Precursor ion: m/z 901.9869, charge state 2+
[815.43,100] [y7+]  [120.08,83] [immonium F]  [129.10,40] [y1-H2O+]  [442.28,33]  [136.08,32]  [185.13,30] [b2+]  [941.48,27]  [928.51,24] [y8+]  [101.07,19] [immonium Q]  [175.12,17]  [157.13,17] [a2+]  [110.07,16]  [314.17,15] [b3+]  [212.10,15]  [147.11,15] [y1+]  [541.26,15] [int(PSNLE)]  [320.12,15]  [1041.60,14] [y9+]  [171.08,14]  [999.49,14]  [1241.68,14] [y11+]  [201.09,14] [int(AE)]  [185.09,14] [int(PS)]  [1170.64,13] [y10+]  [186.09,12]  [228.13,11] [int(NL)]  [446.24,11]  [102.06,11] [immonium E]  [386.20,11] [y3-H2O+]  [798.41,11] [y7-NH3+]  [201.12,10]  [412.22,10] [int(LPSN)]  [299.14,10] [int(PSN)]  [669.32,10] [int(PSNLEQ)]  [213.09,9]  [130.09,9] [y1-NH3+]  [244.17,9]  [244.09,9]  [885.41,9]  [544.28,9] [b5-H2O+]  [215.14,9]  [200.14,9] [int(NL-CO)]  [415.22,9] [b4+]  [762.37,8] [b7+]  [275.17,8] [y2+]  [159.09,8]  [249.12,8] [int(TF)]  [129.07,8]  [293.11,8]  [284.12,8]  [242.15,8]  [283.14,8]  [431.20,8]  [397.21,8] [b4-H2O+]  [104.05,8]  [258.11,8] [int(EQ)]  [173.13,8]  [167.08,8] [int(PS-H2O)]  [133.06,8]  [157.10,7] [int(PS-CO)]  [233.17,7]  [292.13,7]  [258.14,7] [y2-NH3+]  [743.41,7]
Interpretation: LAETFAELLPSNLEQK, 0.99
Elemental formula: C81H131N19O27
Calculated monoisotopic mass: 1801.9462 Da
Share of listed intensity explained: 62%
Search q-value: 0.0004
Protein's organism: Drosophila melanogaster
Stretches of unproven order: L1-A2, P10-E14

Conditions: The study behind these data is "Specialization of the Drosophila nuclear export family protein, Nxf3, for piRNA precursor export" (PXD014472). Sample: Drosophila melanogaster. Sample conditions: strain: w1118; material: ovary; genotype: wild type (control); time: 3-5 days old; treatment: Nxf3 immunoprecipitation; extract: anti-Nxf3 immunoprecipitate, on-bead trypsin digest. Proteins were cut into peptides with trypsin. Note that the data were acquired on Q Exactive HF with HCD fragmentation.